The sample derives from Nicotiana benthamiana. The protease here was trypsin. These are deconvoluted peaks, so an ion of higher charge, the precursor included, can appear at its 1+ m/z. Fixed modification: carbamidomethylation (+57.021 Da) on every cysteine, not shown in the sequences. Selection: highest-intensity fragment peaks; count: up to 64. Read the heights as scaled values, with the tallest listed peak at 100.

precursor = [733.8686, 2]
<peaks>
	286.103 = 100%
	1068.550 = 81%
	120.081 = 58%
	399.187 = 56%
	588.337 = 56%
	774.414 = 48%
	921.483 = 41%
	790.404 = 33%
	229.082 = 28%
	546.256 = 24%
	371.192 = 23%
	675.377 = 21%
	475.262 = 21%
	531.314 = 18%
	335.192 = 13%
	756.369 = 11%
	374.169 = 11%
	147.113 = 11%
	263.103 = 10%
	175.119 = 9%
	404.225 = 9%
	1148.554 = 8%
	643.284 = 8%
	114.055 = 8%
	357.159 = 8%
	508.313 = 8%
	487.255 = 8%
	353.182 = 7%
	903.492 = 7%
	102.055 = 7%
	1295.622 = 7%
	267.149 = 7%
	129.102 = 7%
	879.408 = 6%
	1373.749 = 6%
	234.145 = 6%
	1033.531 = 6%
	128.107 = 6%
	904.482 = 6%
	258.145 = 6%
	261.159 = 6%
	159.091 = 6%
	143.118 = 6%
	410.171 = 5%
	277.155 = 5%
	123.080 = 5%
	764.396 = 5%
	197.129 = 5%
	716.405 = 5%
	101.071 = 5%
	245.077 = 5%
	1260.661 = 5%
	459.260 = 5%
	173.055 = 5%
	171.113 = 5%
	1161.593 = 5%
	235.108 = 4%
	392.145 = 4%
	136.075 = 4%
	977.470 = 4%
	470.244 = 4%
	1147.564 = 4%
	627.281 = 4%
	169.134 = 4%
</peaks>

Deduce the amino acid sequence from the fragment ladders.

With m/z 733.8686 and charge 2+, the precursor has a neutral mass of 1465.723 Da.

y ladder as read from the C-terminus, with water plus a proton (19.018) as the base:
y1 147.113: +128.095 = K
y2 234.145: +87.032 = S
y3 335.192: +101.047 = T
y5 531.314: +196.122 = possibly P + V
y6 588.337: +57.023 = G
y7 774.414: +186.077 = W
y8 921.483: +147.069 = F
y9 1068.550: +147.067 = F
Last y -> MH+ (whole peptide): 398.18 = a gap that this step does not resolve

Take a proton (1.007) as the start and read the b series from the N-terminus:
b1 114.055: +113.048 = A with the terminal +42.01
b2 229.082: +115.027 = D
b3 286.103: +57.021 = G
b4 399.187: +113.084 = L/I
b5 546.256: +147.069 = F
b7 879.408: +333.152 = possibly F + W

From these steps alone: [Acetyl]-ADGLFFWG<gap 196.122>TSK. L = Leu or Ile.

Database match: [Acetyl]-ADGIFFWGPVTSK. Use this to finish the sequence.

PV weighs 196.121, for the gap of 196.122.
Calculated mass 1465.724 Da; observed 1465.723 Da.

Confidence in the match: 99%
Peak annotations: 114.055 is b1, 120.081 is imm F, 129.102 is y1-H2O, 143.118 is int(GI-CO), 147.113 is y1, 159.091 is imm W, 169.134 is int(PV-CO), 171.113 is int(GI), 173.055 is int(DG), 197.129 is int(PV), 229.082 is b2, 234.145 is y2, 261.159 is int(IF), 286.103 is b3, 335.192 is y3, 371.192 is a4, 399.187 is b4, 531.314 is y5, 546.256 is b5, 588.337 is y6, 774.414 is y7, 879.408 is b7, 921.483 is y8, 1068.550 is y9